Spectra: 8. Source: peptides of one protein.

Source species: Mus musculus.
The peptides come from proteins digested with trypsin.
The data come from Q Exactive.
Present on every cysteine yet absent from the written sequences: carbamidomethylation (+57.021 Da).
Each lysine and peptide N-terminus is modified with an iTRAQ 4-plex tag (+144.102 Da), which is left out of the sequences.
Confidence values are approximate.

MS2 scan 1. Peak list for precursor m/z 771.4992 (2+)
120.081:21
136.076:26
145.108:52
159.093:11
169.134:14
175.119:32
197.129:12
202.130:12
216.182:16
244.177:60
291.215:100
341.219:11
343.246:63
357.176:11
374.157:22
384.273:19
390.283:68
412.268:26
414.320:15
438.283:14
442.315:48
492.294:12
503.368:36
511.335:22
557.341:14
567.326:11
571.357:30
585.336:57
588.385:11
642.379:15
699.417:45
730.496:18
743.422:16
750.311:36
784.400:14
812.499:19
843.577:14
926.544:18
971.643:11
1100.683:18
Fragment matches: y1 291.215, y2 390.283, y3 503.368, y5 730.496, y6 843.577, y7 971.643, y8 1100.683, b1 244.177, b2 343.246, b3 442.315, b4 571.357, b5 699.417, b6 812.499, b7 926.544, a1 216.182, a3 414.320, internal-LNL 341.219, internal-VEQ 357.176, tag ion 145.108
Likeliest peptide: VVVEQLNLLVK (99%)

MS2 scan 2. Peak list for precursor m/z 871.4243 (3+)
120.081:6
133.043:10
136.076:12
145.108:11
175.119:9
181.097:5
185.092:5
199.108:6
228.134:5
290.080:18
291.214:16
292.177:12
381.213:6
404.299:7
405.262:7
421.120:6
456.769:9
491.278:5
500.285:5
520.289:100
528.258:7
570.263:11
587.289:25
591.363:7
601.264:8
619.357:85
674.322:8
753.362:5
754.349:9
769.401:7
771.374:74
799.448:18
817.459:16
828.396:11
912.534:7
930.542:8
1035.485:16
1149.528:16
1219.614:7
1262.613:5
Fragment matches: y1 175.119, y5 587.289, y6 674.322, y7 771.374, y9 1035.485, y10 1149.528, y11 1262.613, b1 292.177, b2 405.262, b3 520.289, b4 619.357, b6 817.459, b7 930.542, b9 1219.614, y5-NH3 570.263, y7-H2O 753.362, y7-NH3 754.349, b6-H2O 799.448, b7-H2O 912.534, a4 591.363, internal-PT-H2O 181.097, internal-PS 185.092, internal-PT 199.108, internal-LN 228.134, internal-CE 290.080, internal-CEM 421.120, internal-PTLCE 601.264, immonium F 120.081, immonium C(cam) 133.043, immonium Y 136.076, tag ion 145.108
Likeliest peptide: FIDVPTLCEMLNYTPSPSNNR (99%)

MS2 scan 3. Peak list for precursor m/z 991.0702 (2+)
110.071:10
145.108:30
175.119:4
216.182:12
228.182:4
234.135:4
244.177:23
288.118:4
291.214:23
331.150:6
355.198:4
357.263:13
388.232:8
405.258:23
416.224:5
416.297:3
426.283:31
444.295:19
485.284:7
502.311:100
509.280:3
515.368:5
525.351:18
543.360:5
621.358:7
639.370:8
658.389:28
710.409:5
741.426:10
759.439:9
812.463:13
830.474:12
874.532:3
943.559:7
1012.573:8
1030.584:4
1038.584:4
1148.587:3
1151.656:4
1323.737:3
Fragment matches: y1 291.214, y2 405.258, y3 502.311, y4 639.370, y5 710.409, y8 1038.584, y9 1151.656, y11 1323.737, b1 244.177, b2 357.263, b3 444.295, b4 543.360, b5 658.389, b6 759.439, b7 830.474, b8 943.559, b9 1030.584, y2-NH3 388.232, y3-NH3 485.284, y4-H2O 621.358, b3-H2O 426.283, b4-H2O 525.351, b6-H2O 741.426, b7-H2O 812.463, b9-H2O 1012.573, a1 216.182, a3 416.297, a4 515.368, internal-DTA 288.118, immonium H 110.071, tag ion 145.108
Likeliest peptide: VLSVDTALSIQAHPNK (99%)

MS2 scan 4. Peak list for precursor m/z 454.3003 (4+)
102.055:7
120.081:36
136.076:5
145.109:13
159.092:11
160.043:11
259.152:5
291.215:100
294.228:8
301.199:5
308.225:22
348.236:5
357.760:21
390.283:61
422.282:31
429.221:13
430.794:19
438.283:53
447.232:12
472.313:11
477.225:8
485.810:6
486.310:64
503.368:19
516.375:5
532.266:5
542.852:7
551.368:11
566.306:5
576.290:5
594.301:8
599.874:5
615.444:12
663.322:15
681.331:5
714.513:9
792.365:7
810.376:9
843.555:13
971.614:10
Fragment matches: y1 291.215, y2 390.283, y3 503.368, b2 516.375, b3 615.444, b3 2+ 308.225, b4 714.513, b4 2+ 357.760, b5 843.555, b5 2+ 422.282, b6 971.614, b6 2+ 486.310, b7 2+ 542.852, b8 2+ 599.874, immonium E 102.055, tag ion 145.109
Likeliest peptide: KVVVEQLNLLVK (99%)

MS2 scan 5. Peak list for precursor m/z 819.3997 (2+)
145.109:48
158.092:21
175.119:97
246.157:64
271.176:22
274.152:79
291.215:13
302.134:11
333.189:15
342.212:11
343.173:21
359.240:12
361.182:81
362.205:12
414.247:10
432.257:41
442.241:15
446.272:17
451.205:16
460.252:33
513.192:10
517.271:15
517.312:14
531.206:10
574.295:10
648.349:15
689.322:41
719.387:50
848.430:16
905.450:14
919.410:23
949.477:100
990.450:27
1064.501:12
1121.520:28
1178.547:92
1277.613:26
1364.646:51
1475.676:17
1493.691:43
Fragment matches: y1 175.119, y3 359.240, y4 446.272, y5 517.312, y6 648.349, y7 719.387, y8 848.430, y9 949.477, y10 1064.501, y11 1121.520, y12 1178.547, y13 1277.613, y14 1364.646, b1 274.152, b2 361.182, b3 460.252, b4 517.271, b5 574.295, b6 689.322, b8 919.410, b9 990.450, y1-NH3 158.092, y2-NH3 271.176, y3-NH3 342.212, b2-H2O 343.173, b3-H2O 442.241, a1 246.157, a2 333.189, a3 432.257, internal-TEA 302.134, tag ion 145.109
Likeliest peptide: ESVGGDTEAMASALR (99%)

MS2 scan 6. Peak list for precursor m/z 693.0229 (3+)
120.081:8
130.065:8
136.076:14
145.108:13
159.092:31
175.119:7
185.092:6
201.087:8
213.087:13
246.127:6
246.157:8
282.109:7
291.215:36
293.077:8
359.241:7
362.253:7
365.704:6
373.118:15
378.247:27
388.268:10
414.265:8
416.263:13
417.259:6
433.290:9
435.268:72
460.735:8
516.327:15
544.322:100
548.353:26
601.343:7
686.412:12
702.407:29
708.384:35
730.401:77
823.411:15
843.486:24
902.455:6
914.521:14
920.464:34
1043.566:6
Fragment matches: y1 291.215, y2 378.247, y3 435.268, y4 548.353, y5 708.384, y6 823.411, y7 920.464, y7 2+ 460.735, b1 246.157, b2 359.241, b3 416.263, b4 544.322, b5 730.401, b6 843.486, b7 914.521, b8 1043.566, y3-H2O 417.259, y7-H2O 902.455, a3 388.268, a4 516.327, a5 702.407, internal-PD-CO 185.092, internal-AE 201.087, internal-PD 213.087, internal-PDC 373.118, immonium W 159.092, tag ion 145.108
Likeliest peptide: TLGQWIAENPDCLGSK (99%)

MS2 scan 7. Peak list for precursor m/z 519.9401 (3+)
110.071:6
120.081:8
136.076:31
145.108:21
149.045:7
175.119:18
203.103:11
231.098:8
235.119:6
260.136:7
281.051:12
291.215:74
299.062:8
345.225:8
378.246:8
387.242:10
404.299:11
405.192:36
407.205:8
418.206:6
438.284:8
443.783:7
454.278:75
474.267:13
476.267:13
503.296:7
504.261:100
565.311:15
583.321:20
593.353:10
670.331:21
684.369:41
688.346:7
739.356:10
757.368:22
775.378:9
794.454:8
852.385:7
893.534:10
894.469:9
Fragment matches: y1 291.215, y2 454.278, y3 583.321, y4 684.369, b2 405.192, b3 504.261, b5 688.346, b6 775.378, y3-H2O 565.311, b5-H2O 670.331, b6-H2O 757.368, a3 476.267, internal-TE-CO 203.103, internal-TE 231.098, immonium Y 136.076, tag ion 145.108
Likeliest peptide: MEVPSSVTEYK (99%)

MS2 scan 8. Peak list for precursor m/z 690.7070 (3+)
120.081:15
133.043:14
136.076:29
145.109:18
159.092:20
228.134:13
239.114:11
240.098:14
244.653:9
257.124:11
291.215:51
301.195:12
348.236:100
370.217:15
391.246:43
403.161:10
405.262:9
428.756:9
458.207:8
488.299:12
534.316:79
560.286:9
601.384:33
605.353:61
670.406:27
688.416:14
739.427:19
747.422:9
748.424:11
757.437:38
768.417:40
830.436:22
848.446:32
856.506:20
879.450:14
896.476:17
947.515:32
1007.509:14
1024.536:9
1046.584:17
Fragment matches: y1 291.215, y2 348.236, y3 534.316, y4 605.353, y5 768.417, y6 896.476, y7 1024.536, b2 391.246, b3 488.299, b4 601.384, b5 688.416, b6 848.446, b7 947.515, b8 1046.584, y6-NH3 879.450, y7-NH3 1007.509, b5-H2O 670.406, b6-H2O 830.436, internal-VQ 228.134, internal-QQ 257.124, internal-PLSC 458.207, immonium F 120.081, immonium C(cam) 133.043, immonium Y 136.076, immonium W 159.092, tag ion 145.109
Likeliest peptide: VFPLSCVVQQYAWGK (99%)

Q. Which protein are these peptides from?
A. Mannose-6-phosphate isomerase (Mpi, Q924M7).

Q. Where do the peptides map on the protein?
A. VFPLSCVVQQYAWGK (6-20), TLGQWIAENPDCLGSK (70-85), VLSVDTALSIQAHPNK (100-115), ESVGGDTEAMASALR (181-195), KVVVEQLNLLVK (207-218), VVVEQLNLLVK (208-218), FIDVPTLCEMLNYTPSPSNNR (302-322), MEVPSSVTEYK (350-360).

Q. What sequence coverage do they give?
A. 106 of 423 residues covered (25%).